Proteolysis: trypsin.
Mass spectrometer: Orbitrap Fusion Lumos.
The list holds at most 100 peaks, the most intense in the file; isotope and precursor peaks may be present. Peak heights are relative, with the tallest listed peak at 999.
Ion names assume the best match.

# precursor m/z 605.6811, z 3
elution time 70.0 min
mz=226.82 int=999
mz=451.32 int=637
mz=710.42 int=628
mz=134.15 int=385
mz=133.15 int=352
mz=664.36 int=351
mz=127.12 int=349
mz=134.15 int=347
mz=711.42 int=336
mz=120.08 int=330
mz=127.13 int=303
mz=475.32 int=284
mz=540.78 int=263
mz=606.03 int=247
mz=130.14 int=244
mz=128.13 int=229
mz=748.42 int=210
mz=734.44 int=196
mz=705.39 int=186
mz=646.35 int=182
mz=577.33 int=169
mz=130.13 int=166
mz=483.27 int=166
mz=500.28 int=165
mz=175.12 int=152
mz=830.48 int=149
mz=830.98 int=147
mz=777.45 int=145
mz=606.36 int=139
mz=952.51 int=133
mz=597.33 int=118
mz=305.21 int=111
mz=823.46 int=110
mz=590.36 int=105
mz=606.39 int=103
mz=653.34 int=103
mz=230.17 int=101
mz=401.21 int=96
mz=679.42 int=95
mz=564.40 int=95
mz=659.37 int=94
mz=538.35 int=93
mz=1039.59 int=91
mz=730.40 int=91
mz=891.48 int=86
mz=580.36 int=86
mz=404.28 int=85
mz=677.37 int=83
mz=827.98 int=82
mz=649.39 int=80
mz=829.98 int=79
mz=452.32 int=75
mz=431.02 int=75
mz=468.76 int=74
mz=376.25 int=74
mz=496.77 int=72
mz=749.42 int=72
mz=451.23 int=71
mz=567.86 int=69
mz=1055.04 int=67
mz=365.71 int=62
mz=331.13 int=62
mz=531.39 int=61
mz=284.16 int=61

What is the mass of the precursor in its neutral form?
By the relation M = (m/z − 1.00728) × 3, M is 1814.021 Da.

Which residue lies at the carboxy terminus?
R, arginine.

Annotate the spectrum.
175.12 → y1
500.28 → y4
710.42 → y6
376.25 → b1
577.33 → b3
664.36 → b4
777.45 → b5
891.48 → b6
646.35 → b4-H2O
305.21 → intact tag
127.12 → reporter ion
127.13 → reporter ion
128.13 → reporter ion
130.13 → reporter ion
130.14 → reporter ion
133.15 → reporter ion
134.15 → reporter ion
134.15 → reporter ion
711.42 → y6 M+1

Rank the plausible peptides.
{"[TMTpro]-ASNSINTLPLPVER": 0.99}